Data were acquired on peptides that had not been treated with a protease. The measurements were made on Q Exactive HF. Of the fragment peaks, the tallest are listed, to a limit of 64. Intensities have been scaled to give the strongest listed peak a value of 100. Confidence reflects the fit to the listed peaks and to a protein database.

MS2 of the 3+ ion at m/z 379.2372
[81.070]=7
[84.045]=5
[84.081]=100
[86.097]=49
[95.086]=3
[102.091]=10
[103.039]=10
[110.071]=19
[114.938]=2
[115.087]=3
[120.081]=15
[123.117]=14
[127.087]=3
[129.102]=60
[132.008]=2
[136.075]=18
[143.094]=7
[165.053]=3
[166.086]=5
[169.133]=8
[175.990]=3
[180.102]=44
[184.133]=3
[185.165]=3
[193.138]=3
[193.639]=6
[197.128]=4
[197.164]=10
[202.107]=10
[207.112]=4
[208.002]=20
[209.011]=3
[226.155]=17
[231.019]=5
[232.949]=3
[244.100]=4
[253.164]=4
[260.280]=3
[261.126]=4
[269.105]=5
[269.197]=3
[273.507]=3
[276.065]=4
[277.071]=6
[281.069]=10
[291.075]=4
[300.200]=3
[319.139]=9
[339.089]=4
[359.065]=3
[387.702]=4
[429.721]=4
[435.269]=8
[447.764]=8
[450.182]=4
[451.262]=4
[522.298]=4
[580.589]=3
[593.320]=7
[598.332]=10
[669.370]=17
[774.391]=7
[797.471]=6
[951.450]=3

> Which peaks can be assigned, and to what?
y_1	166.086
y_3	435.269
y_4	598.332
y_5	669.370
y_6	797.471
y_7^2	447.764
K-NH3 immonium	84.081
L/I immonium	86.097
F immonium	120.081
Y immonium	136.075

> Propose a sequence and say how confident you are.
KIPKAYIRF - confident